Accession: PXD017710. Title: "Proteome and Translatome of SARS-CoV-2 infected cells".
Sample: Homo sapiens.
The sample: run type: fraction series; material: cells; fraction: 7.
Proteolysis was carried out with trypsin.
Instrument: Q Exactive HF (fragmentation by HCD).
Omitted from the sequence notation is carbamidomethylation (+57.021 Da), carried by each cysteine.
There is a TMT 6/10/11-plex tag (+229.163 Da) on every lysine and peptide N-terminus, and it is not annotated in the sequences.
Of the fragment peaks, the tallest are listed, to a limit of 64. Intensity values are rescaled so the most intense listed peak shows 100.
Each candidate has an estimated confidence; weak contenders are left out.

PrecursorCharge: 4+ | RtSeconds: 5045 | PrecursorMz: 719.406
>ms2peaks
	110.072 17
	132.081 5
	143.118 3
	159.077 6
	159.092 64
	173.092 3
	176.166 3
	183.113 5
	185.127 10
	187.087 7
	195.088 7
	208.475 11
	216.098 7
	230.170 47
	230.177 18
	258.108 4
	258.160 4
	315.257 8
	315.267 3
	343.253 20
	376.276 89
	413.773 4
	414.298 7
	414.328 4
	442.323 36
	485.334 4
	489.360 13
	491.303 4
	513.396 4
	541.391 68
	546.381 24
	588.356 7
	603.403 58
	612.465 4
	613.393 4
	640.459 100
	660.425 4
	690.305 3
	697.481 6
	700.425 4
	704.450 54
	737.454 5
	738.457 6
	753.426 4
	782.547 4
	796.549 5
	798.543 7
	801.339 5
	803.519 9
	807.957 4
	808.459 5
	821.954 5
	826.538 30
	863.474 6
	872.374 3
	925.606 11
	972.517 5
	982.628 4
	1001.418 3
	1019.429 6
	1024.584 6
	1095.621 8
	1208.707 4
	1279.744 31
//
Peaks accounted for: Imm-H (110.072) | internal GT (159.077) | Imm-W (159.092) | internal TA (173.092) | internal HG (195.088) | internal TN (216.098) | cleaved tag (230.170) | internal EQ (258.108) | a1+ (315.257) | b1+ (343.253) | y1+ (376.276) | a2+ (414.328) | b2+ (442.323) | y2+ (489.360) | a3+ (513.396) | b3+ (541.391) | y3+ (546.381) | y4+ (603.403) | a4+ (612.465) | b4+ (640.459) | y5+ (704.450) | b12++ (753.426) | a5+ (798.543) | y6+ (803.519) | b13++ (821.954) | b5+ (826.538) | b14-H2O++ (863.474) | b6+ (925.606) | b16++ (972.517) | b7+ (982.628)
Best match: IVVVWVGTNNHGHTAEQVTGGIK
Estimated confidence: almost certain, 99%
PTMs: only the fixed ones; Chemical formula: C123[13C]8H210N34[15N]2O36; Calculated mass: 2873.5918 Da; From protein: Platelet-activating factor acetylhydrolase IB subunit alpha1 (PAFAH1B3, Q15102); Organism: Homo sapiens